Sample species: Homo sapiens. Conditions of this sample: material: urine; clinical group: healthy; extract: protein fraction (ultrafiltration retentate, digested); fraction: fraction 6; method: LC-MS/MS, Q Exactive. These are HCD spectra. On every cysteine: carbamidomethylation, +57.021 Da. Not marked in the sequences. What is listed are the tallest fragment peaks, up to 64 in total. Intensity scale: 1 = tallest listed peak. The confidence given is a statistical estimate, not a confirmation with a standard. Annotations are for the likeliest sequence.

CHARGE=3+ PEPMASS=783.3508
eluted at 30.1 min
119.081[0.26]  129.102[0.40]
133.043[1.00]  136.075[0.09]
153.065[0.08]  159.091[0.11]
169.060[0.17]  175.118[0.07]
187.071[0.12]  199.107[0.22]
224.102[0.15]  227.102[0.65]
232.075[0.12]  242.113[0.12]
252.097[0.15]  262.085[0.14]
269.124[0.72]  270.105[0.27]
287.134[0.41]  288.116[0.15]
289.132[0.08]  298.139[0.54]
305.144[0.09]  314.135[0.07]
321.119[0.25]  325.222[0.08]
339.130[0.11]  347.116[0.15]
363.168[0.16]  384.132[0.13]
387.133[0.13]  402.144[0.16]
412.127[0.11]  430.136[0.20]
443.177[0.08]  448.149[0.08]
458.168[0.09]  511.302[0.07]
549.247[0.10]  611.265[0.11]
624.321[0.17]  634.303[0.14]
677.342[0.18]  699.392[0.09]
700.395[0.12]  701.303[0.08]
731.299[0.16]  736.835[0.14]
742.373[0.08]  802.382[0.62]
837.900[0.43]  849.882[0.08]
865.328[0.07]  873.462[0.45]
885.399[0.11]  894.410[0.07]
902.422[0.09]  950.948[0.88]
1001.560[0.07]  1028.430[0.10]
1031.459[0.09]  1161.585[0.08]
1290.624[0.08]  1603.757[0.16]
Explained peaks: C(cam) immonium = 133.043; y(16)(2+) = 950.948; y(13)(2+) = 802.382; internal-PEA = 298.139; y(7) = 873.462; y(14)(2+) = 837.900; b(3)-18 = 270.105; b(4)-18 = 430.136; y(5) = 677.342; b(2)-18 = 169.060; y(3) = 363.168; internal-PTDECK = 731.299; y(13) = 1603.757; b(3) = 288.116; internal-CPE = 387.133; b(2) = 187.071; W immonium = 159.091; internal-PEAPTD = 611.265; y(4) = 549.247; internal-CPEA = 458.168; y(15)(2+) = 902.422; b(4) = 448.149; internal-PTDE = 443.177; internal-KPV = 325.222; internal-PVKWCA = 742.373; y(10) = 1290.624; y(9) = 1161.585; y(8) = 1001.560; internal-PTD = 314.135; internal-PVKW = 511.302
Likeliest peptide: EGTCPEAPTDECKPVKWCAL [99%]
PTMs: only the fixed ones | Matched intensity: 53% | Backbone bonds with an ion: 13 of 19 | Source protein: Serotransferrin (TF, P02787) | Organism: Homo sapiens | Precursor neutral mass: 2347.031 Da | Residues the ladder does not order: E1-G2, P8-D10, P14-V15, C18-L20